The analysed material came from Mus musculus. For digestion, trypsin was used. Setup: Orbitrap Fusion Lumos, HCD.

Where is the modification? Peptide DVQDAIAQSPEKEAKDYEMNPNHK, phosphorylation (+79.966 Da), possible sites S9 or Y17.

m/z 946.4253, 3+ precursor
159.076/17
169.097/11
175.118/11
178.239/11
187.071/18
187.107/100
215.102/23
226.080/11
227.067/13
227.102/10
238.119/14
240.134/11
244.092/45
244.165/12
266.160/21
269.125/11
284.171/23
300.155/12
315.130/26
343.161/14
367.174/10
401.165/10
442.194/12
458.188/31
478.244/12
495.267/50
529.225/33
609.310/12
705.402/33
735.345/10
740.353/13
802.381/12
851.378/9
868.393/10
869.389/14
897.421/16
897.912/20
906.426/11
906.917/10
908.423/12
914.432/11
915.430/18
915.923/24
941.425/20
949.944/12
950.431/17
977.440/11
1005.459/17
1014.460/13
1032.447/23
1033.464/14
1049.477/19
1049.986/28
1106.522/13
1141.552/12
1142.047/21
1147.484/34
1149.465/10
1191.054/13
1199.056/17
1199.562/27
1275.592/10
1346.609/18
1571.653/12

Placement on S9 fits y15(2+) at 915.430, y9 at 1147.484 and y11 at 1346.609; placement on Y17 does not. The position is S9, as in DVQDAIAQS(+79.97)PEKEAKDYEMNPNHK.

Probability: 0.99
Labelled peaks:
y2 284.171
y4 495.267
y5 609.310
y6 740.353
y7 869.389
y9 1147.484
y11 1346.609
y13(2+) 802.381
y15(2+) 915.430
b2 215.102
b3 343.161
b4 458.188
b5 529.225
y2-H2O 266.160
y4-NH3 478.244
y7-H2O 851.378
y15-H2O(2+) 906.426
y15-NH3(2+) 906.917
y16-H3PO4(2+) 949.944
y18-H3PO4(2+) 1049.477
y20-H3PO4(2+) 1141.552
y21-H3PO4(2+) 1199.056
a2 187.107
internal-DA-CO 159.076
internal-DA 187.071
internal-PE 227.102
internal-QD 244.092
internal-DAI 300.155
internal-QDA 315.130
y15(2+) 13C 915.923
y18-H3PO4(2+) 13C 1049.986
y20-H3PO4(2+) 13C 1142.047
y21-H3PO4(2+) 13C 1199.562